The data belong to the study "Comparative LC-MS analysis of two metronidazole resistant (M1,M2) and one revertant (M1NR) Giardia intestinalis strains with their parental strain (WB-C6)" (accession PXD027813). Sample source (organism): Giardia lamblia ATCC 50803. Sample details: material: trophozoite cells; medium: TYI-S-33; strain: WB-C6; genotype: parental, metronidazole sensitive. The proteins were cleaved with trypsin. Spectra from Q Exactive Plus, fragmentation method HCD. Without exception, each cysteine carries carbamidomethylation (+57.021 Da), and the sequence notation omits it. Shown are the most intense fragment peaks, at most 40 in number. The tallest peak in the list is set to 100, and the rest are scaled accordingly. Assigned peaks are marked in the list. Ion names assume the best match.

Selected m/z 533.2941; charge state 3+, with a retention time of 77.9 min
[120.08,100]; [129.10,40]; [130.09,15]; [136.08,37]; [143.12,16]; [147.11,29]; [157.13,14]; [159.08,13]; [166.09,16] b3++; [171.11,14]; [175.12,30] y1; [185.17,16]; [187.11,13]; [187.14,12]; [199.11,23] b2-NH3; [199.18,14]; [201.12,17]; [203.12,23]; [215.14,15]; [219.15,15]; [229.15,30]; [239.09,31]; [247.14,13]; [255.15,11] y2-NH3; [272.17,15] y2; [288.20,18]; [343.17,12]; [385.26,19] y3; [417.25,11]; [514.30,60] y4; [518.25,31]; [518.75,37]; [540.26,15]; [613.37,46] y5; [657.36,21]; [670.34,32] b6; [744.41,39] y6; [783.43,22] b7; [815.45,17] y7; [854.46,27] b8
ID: KSDIPELAMVEIPR - 0.99
Chemical formula: C70H120N18O22S | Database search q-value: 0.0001 | From protein: Uncharacterized protein (GL50803_006464, A8B467) | Protein positions: 866-879 | Species: Giardia intestinalis